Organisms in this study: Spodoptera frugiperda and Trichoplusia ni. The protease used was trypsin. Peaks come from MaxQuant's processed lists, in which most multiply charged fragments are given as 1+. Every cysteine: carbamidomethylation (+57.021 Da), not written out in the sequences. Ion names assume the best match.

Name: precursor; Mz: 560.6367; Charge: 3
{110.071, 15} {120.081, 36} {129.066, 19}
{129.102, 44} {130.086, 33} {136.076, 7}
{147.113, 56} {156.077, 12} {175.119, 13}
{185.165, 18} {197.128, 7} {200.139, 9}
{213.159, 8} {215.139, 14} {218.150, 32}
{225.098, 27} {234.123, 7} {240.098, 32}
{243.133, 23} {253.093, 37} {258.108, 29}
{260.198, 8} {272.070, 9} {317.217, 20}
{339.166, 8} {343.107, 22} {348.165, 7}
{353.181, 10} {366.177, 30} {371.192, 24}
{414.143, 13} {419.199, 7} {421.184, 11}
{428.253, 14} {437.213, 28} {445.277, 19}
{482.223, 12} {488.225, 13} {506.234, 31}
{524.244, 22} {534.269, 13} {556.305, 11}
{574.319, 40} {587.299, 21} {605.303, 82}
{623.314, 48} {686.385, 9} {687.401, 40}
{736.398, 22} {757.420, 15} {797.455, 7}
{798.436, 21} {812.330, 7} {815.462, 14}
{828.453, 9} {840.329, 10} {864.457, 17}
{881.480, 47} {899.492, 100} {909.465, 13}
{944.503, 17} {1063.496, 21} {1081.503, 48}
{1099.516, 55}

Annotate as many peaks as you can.
b(6)-H2O at 605.303 | y(1) at 147.113 | b(6) at 623.314 | y(1)-H2O at 129.102 | y(5) at 574.319 | y(6) at 687.401 | b(2) at 253.093 | y(1)-NH3 at 130.086 | EQ-H2O internal at 240.098 | y(2) at 218.150 | b(5)-H2O at 506.234 | b(3) at 366.177 | EQ internal at 258.108 | b(4) at 437.213 | a(2) at 225.098 | IEQ internal at 371.192 | IE internal at 243.133 | b(5) at 524.244 | b(7) at 736.398 | y(7)-NH3 at 798.436 | y(3) at 317.217 | y(4) at 445.277 | VI-CO internal at 185.165 | y(8) at 944.503 | H immonium at 110.071 | IE-CO internal at 215.139 | y(4)-NH3 at 428.253 | y(7) at 815.462 | y(5)-H2O at 556.305 | IEQ-H2O internal at 353.181 | y(2)-H2O at 200.139 | VI internal at 213.159 | b(3)-H2O at 348.165 | y(7)-H2O at 797.455 | b(4)-H2O at 419.199

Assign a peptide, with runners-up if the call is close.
{"N[Deamidated]HIASVIEQLEQVAK": "98%"}

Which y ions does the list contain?
y1, y2, y3, y4, y5, y6, y7 and y8.